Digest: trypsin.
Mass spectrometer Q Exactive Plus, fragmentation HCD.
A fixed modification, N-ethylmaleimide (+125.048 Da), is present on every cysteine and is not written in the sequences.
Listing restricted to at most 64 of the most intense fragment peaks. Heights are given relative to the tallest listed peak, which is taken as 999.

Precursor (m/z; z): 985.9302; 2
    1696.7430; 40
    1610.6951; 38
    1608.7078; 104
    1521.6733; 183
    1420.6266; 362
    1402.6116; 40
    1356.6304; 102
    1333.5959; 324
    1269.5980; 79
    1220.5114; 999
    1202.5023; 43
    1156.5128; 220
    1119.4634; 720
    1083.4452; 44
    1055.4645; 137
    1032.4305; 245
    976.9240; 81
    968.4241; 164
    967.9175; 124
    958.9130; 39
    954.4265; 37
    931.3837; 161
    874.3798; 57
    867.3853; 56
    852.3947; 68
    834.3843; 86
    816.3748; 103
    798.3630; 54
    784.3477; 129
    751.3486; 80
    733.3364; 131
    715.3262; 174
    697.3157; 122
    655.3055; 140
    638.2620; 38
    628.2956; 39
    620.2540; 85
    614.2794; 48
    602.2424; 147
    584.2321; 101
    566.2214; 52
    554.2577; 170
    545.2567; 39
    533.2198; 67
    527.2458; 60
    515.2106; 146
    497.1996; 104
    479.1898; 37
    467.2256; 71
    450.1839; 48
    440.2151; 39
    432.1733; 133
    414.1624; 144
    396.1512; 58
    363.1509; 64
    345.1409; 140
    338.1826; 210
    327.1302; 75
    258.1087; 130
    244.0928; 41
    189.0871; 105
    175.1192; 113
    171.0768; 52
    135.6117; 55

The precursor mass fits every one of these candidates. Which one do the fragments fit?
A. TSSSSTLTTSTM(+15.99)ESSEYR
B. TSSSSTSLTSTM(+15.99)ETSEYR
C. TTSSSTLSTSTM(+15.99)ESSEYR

B

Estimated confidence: 99%
Assigned peaks: b2-H2O 171.0768, y1 175.1192, b2 189.0871, b3-H2O 258.1087, y2 338.1826, b4-H2O 345.1409, b4 363.1509, b5-H2O 432.1733, b5 450.1839, y3 467.2256, b6-H2O 533.2198, y4 554.2577, y10-NH3²⁺ 602.2424, b7-H2O 620.2540, b7 638.2620, y5 655.3055, b8-H2O 733.3364, b8 751.3486, y6 784.3477, b9-H2O 834.3843, b9 852.3947, y7-CH4SO 867.3853, y7 931.3837, p-H2O²⁺ 976.9240, y8 1032.4305, y9-CH4SO 1055.4645, y9 1119.4634, y10-CH4SO 1156.5128, y10-H2O 1202.5023, y10 1220.5114, y11-CH4SO 1269.5980, y11 1333.5959, y12-CH4SO 1356.6304, y12-H2O 1402.6116, y12 1420.6266, y13 1521.6733, y14 1608.7078